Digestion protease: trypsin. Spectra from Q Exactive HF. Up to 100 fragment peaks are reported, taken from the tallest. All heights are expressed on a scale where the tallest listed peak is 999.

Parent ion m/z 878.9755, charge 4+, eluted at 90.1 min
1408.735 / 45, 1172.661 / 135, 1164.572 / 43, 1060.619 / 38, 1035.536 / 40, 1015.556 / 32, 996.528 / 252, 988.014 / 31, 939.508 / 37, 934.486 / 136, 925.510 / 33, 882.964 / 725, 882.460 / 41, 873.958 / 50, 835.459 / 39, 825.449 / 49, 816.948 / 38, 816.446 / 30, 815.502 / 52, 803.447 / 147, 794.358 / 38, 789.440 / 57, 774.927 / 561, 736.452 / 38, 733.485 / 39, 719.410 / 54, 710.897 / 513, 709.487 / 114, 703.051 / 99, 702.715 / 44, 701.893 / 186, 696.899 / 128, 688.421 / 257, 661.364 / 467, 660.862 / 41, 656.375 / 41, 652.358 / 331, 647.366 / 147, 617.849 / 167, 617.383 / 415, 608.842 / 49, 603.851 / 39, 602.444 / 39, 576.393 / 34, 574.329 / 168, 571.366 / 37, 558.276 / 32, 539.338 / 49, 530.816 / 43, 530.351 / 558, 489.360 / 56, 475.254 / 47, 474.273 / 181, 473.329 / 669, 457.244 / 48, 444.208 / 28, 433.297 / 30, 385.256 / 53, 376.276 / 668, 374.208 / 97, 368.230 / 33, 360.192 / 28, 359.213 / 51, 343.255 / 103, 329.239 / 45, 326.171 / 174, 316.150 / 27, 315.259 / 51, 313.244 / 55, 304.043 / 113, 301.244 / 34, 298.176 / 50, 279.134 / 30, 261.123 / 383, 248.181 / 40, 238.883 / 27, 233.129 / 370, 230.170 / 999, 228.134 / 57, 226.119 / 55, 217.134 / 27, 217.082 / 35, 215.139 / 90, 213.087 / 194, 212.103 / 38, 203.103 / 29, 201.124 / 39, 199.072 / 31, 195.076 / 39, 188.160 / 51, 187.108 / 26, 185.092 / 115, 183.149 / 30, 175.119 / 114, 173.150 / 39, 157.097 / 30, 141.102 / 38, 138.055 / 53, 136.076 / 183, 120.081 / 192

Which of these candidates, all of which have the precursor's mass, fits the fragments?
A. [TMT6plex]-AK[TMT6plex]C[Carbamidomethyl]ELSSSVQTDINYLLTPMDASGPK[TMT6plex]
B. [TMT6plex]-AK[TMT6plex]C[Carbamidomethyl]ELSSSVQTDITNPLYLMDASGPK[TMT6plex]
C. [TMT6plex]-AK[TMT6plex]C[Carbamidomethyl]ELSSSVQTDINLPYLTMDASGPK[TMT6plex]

Option C. b and y ions with a match: 19 for A, 18 for B and 21 for C.

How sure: 0.90
Peak labels: 230.17: whole tag, 882.96: b12(2+), 473.33: y2, 376.28: y1, 774.93: b10(2+), 530.35: y3, 710.90: b9(2+), 661.36: b8(2+), 617.38: y4, 261.12: int PY, 233.13: int PY-CO, 652.36: b8-H2O(2+), 688.42: y5, 996.53: b14(2+), 701.89: b9-H2O(2+), 136.08: immonium Y, 474.27: b4(2+), 574.33: b6(2+), 617.85: b7(2+), 803.45: y6, 934.49: y7, 374.21: int LPY, 215.14: int LT, 228.13: int VQ, 873.96: b12-H2O(2+), 608.84: b7-H2O(2+), 825.45: b11(2+), 475.25: int PYLT, 1408.74: y11, 530.82: b5(2+), 1035.54: y8, 201.12: int LS, 1060.62: b5, 816.95: b11-H2O(2+) 13C, 939.51: b13(2+), 217.08: int TD, 199.07: int TD-H2O, 988.01: b14-NH3(2+), 816.45: b11-H2O(2+), 444.21: int VQTD, 187.11: int SV